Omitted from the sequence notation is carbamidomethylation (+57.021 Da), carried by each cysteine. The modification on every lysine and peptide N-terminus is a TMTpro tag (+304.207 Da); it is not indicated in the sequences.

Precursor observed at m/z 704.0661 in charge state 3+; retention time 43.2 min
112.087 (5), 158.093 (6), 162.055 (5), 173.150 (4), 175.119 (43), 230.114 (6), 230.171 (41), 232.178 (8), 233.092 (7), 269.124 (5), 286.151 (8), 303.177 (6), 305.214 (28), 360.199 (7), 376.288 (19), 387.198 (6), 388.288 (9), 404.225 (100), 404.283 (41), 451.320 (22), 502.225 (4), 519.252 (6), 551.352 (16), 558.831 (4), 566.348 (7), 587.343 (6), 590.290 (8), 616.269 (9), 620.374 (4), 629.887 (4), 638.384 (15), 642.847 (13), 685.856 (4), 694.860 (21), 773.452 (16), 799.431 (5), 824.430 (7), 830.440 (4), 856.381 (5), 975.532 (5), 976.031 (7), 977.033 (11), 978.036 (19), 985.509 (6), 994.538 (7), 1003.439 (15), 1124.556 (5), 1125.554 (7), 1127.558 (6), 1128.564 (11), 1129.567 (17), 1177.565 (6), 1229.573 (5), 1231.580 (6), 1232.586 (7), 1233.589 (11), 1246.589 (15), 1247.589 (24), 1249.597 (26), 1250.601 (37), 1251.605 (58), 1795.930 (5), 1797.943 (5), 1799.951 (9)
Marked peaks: 451.320 -> y1, 566.348 -> y2, 824.430 -> y4, 994.538 -> y6, 558.831 -> b4++, 587.343 -> b5++, 830.440 -> b9++, 305.214 -> tag ion
Match: KYSEGLEEDK
Match confidence: strong
Modifications: only the fixed ones | Formula: C75[13C]21H155N15[15N]6O30 | Calculated monoisotopic mass: 2109.1775 Da | Mass error: -0.5 ppm | Explained intensity: 10% | Backbone bonds with an ion: 5 of 9 | Source protein: Small ribosomal subunit protein uS3c (rps3, P56798) | Location: 28-37 | Taxon: Arabidopsis thaliana | Measured neutral mass: 2109.176 Da

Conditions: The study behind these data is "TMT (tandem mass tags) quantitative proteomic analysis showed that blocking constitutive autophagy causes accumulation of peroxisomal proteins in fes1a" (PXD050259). Origin (species): Arabidopsis thaliana. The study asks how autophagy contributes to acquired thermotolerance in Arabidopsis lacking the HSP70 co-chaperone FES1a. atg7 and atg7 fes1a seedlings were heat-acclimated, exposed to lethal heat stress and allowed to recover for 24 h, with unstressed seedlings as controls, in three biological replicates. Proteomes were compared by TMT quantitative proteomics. The sample: material: seedlings; medium: MS solid medium. Enzyme: trypsin. Fragmentation was carried out by HCD, with Q Exactive HF as the instrument.